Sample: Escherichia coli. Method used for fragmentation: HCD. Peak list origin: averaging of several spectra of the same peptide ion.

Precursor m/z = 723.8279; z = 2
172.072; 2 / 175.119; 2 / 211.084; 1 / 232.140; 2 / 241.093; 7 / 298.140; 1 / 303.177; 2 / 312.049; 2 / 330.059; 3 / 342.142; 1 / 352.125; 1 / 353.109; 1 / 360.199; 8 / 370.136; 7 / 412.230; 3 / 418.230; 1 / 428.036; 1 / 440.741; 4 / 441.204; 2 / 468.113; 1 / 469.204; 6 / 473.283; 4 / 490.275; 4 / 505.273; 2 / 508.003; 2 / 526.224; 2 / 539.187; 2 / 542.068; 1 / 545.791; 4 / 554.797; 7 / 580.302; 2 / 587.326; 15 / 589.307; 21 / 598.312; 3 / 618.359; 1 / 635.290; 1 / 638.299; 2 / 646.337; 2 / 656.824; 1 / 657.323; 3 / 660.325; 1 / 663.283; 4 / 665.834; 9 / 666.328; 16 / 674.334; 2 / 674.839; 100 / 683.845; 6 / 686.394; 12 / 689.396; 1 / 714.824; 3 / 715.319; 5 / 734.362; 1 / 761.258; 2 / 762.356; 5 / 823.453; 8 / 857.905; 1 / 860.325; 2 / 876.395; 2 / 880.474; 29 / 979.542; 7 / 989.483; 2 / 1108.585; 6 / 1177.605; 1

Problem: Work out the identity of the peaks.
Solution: y1 +R = 175.12, y2 +G = 232.14, y3 +A = 303.18, y4 +G = 360.20, y5 +L = 473.28, y6 +N = 587.33, y7 +V = 686.39, y8 +H = 823.45, y8^2 = 412.23, y9 +G = 880.47, y9^2 = 440.74, y10 +V = 979.54, y10^2 = 490.28, y11 +E = 1108.59, y11^2 = 554.80, y12^2 +S(ph) = 638.30, b2 +GN = 172.07, b4 +S(ph)E = 468.11, b7 +VGH = 761.26, b8 +V = 860.33, y11-H2O^2 = 545.79, y12-H3PO4 = 1177.61, y12-H3PO4^2 = 589.31, b3-H3PO4 = 241.09, b4-H3PO4 = 370.14, b5-H3PO4 = 469.20, b6-H3PO4 = 526.22, b7-H3PO4 = 663.28, b8-H3PO4 = 762.36, b9-H3PO4 = 876.40, b10-H3PO4 = 989.48, parent-H3PO4^2 = 674.84, parent-H2O^2 = 714.82, parent-NH3^2 = 715.32

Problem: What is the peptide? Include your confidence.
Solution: GNS(ph)EVGHVNLGAGR, 99%

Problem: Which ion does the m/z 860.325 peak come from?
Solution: m/z 860.325 is assigned as b8, that is, the first 8 residues (GNSEVGHV), charge 1+.